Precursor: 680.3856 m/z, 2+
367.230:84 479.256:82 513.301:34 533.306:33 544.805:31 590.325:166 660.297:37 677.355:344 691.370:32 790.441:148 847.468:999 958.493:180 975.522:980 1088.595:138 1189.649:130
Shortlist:
1) VATIQGLSGTGSLR, near certain
Error: +3.6 ppm; Intensity explained: 98%; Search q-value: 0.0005; Neutral mass: 1358.757 Da
What each peak is: 847.468 -> y9; 975.522 -> y10; 677.355 -> y7; 958.493 -> y10-NH3; 590.325 -> y6; 790.441 -> y8; 1088.595 -> y11; 1189.649 -> y12; 367.230 -> b4-H2O; 479.256 -> y10-H2O^2; 513.301 -> b5; 533.306 -> y5; 544.805 -> y11^2

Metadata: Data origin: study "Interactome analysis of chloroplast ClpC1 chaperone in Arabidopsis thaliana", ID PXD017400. Sample: Arabidopsis thaliana. Experimental condition: material: rosette leaf, StrepTactin affinity eluate. Protein cleavage by trypsin. Spectra from Q Exactive.